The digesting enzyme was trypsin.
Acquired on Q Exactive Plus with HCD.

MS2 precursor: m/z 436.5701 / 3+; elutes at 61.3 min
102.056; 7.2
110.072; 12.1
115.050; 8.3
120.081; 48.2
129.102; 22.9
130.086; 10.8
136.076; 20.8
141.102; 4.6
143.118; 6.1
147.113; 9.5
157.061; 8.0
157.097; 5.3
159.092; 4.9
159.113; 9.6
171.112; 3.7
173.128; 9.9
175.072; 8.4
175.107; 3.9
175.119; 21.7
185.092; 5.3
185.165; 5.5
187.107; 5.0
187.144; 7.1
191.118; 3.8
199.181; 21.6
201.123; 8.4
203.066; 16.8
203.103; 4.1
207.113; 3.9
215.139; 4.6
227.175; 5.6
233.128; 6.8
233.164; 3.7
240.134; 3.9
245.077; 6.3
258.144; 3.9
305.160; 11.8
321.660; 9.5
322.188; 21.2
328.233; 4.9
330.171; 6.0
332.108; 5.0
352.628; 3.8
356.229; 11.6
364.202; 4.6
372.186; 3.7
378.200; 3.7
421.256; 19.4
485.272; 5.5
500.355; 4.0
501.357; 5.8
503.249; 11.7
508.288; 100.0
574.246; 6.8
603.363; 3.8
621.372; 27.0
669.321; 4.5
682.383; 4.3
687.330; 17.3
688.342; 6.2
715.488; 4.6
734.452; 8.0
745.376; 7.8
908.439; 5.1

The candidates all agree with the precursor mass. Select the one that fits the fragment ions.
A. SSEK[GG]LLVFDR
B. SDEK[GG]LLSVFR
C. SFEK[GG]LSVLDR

B
Number of matched b and y ions: 3 for A, 10 for B and 1 for C.

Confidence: firm, 99%
Peak annotations: {"immonium E": 102.056, "immonium F": 120.081, "int SV-CO": 159.113, "int LS-CO": 173.128, "a(2)+": 175.072, "y(1)+": 175.119, "int SV": 187.107, "int LL-CO": 199.181, "int LS": 201.123, "b(2)+": 203.066, "int LL": 227.175, "int DE": 245.077, "y(2)-NH3+": 305.160, "y(2)+": 322.188, "int K[GG]L-CO": 328.233, "b(3)+": 332.108, "int K[GG]L": 356.229, "int EK[GG]": 372.186, "y(3)+": 421.256, "int EK[GG]L": 485.272, "y(4)+": 508.288, "b(4)+": 574.246, "y(5)-H2O+": 603.363, "y(5)+": 621.372, "b(5)-H2O+": 669.321, "b(5)+": 687.330, "y(6)+": 734.452}